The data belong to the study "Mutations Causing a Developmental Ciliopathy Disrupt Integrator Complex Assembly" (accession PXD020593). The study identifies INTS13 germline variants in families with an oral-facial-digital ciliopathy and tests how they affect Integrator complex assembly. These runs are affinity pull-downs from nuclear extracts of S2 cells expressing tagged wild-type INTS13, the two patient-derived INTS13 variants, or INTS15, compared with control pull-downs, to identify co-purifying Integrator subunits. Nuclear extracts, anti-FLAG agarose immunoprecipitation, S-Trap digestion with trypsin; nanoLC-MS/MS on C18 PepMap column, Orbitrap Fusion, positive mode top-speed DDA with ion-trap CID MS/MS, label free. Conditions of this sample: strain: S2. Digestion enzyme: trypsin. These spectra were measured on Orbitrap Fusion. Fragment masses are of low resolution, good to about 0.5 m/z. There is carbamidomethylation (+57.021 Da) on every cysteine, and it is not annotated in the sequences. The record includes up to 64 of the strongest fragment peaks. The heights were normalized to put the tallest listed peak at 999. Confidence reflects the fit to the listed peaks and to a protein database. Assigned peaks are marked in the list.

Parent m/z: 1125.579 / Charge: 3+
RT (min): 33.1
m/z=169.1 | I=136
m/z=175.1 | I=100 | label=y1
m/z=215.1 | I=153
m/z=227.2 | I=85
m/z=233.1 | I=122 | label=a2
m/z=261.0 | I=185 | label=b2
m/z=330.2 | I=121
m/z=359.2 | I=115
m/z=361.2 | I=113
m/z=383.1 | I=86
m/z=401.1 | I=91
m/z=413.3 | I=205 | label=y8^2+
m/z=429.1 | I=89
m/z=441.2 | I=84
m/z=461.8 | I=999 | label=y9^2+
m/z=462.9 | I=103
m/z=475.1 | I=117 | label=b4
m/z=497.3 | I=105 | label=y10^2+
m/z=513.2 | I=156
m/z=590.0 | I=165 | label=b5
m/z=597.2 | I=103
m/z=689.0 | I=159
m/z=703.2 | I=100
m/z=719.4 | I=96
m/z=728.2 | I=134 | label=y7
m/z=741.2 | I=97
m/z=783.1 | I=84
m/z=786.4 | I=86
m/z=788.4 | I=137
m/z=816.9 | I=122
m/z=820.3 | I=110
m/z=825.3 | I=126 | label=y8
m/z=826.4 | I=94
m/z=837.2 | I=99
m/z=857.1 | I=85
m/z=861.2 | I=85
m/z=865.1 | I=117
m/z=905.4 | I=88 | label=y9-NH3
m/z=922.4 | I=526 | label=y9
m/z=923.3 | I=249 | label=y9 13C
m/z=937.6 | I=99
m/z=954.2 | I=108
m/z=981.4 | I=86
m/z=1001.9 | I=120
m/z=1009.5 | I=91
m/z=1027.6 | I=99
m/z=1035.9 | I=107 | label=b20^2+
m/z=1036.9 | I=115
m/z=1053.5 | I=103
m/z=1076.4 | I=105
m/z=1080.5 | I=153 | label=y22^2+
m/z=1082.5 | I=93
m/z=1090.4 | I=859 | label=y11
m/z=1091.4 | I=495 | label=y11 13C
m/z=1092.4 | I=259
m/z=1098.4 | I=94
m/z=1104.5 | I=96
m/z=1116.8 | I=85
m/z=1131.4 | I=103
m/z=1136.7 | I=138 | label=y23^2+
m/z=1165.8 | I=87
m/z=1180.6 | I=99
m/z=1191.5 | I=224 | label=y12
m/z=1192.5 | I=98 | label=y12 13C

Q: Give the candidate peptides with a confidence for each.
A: MEVDDVVDLSLGSGRDPALTITPAPPPAALSNR
Confidence in the match: 0.99
Other contenders: none close

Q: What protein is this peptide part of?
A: Simjang, isoform E (simj, M9PF79, Drosophila melanogaster), residues 4 to 36.

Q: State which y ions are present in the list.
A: y1, y7, y8, y9, y10, y11, y12, y22 and y23.

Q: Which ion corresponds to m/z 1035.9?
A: m/z 1035.9 is due to b20^2+, that is, the first 20 residues (MEVDDVVDLSLGSGRDPALT), charge 2+.